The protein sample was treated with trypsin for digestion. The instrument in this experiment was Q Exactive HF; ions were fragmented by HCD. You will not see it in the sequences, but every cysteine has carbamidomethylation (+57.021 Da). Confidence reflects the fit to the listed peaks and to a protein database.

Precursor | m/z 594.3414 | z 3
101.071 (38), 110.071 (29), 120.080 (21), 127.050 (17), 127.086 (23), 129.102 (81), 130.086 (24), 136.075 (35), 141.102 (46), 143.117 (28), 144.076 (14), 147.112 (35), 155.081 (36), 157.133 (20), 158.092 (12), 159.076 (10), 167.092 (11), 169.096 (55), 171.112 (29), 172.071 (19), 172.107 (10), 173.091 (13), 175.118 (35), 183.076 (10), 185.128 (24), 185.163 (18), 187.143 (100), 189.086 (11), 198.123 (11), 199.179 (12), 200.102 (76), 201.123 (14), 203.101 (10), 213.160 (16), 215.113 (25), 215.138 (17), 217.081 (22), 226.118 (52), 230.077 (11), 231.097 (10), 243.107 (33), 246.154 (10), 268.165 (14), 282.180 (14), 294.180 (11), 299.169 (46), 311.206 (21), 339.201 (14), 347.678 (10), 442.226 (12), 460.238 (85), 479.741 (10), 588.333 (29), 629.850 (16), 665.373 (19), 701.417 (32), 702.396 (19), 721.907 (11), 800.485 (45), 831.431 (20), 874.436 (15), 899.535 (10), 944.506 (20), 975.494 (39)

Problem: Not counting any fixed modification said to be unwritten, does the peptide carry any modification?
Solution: No reportable modification.

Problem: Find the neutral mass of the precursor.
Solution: Taking the proton mass 1.00728 off the m/z and then multiplying by 3 gives 1780.002 Da.

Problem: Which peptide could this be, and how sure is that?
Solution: {"LGPALATGNSVVLKPSEK": "almost certain, 99%"}

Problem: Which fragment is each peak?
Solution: [(460.24, "y4"), (129.10, "y1-H2O"), (226.12, "int. GPA"), (800.49, "y7"), (147.11, "y1"), (701.42, "y6"), (588.33, "y5"), (171.11, "b2"), (143.12, "a2"), (130.09, "y1-NH3"), (311.21, "a4"), (665.37, "y13^2+"), (629.85, "y12^2+"), (339.20, "b4"), (268.17, "b3"), (282.18, "int. PAL"), (173.09, "y3-H2O^2+"), (442.23, "y4-H2O"), (721.91, "y14^2+")]

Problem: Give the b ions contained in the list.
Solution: b2, b3 and b4.

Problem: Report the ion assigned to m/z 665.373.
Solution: That peak, m/z 665.373, is y13^2+: the last 13 residues (ATGNSVVLKPSEK), charge 2+.